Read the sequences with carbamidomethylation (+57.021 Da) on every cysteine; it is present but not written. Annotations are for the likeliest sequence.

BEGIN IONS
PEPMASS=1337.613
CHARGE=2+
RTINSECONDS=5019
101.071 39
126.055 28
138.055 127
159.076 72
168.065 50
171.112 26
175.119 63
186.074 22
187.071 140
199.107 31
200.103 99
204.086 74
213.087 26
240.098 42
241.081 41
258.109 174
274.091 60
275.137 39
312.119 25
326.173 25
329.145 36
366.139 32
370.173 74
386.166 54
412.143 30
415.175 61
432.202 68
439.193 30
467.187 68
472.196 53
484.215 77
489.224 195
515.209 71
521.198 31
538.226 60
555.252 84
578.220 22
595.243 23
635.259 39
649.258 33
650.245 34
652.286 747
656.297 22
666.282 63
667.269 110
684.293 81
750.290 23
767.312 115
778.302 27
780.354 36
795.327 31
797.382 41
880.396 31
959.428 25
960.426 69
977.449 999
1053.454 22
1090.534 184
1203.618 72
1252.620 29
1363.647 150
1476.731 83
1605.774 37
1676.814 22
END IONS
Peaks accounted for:
175.119  y1+ +R
432.202  y3+ +PC
489.224  y4+ +G
652.286  y5+ +Y
767.312  y6+ +D
880.396  y7+ +L
977.449  y8+ +P
1090.534  y9+ +L
1203.618  y10+ +L
1363.647  y11+ +C
1476.731  y12+ +I
1605.774  y13+ +E
1676.814  y14+ +A
187.071  b2+ +DA
258.109  b3+ +A
386.166  b4+ +Q
515.209  b5+ +E
415.175  y3-NH3+
472.196  y4-NH3+
635.259  y5-NH3+
750.290  y6-NH3+
960.426  y8-NH3+
240.098  b3-H2O+
159.076  a2+
171.112  int. PT-CO
199.107  int. PT
200.103  int. AQ
326.173  int. PLD
329.145  int. AQE
370.173  int. PTGN
484.215  int. PTGNN
555.252  int. PTGNNA
101.071  Imm-Q
Plausible peptides:
#1 DAAQEPTGNNAEICLLPLDYGPCR [99%]
Modified residues: only the fixed ones
Elemental formula: C112H176N32O40S2
Calculated monoisotopic mass: 2673.2163 Da
Explained intensity: 75%
Cleavages seen: 17 of 23
Protein match: Tissue factor pathway inhibitor 2 (TFPI2, P48307)
Protein positions: 23-46
Species: Homo sapiens

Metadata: Sample species: Homo sapiens. Experimental condition: material: cell culture supernatant; extract: secreted protein fraction; treatment: interleukin 1-beta; method: data-dependent LC-MS/MS, Q Exactive, label-free. Fragmentation was done with HCD.